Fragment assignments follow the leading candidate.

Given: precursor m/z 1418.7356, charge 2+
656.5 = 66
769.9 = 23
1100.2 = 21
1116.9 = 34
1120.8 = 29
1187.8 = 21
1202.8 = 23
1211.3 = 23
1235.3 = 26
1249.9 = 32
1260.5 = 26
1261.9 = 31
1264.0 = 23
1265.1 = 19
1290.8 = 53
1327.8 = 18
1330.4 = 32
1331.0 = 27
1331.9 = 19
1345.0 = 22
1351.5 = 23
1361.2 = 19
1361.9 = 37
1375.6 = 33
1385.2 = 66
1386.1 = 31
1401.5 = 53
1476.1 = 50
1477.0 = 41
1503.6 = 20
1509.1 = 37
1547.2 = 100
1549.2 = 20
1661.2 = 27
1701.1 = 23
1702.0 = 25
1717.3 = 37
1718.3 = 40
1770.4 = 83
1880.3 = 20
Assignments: y(6) = 656.5 | y(7) +L = 769.9 | y(10) +FEA = 1116.9 | y(12) +DL = 1345.0 | y(13) +M = 1476.1 | y(14) +A = 1547.2 | y(16) +GL = 1717.3 | y(17) +Y = 1880.3 | b(10) = 1120.8 | b(12) +GL = 1290.8 | b(13) +A = 1361.9 | y(13) M+1 = 1477.0 | y(16) M+1 = 1718.3
Leading candidate: DAPIFQVADYGLAMDLFEALPELVAK (0.90)
Formula: C132H202N28O39S | Calculated mass: 2835.4405 Da | Share of listed intensity explained: 41% | Backbone bonds with an ion: 8 of 25 | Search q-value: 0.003 | Residues the ladder does not order: D1-D9, G11-L12, D15-L16, F17-A19, P21-K26

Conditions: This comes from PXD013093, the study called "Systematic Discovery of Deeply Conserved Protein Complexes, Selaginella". Sample organism: Selaginella moellendorffii. Sample details: run type: fraction series; material: green tissue; extract: native protein extract, size exclusion chromatography; fraction: SEC fraction 26. The digest was prepared with trypsin. Note that the instrument was Orbitrap Fusion Lumos. Fragment tolerance: 0.5 m/z.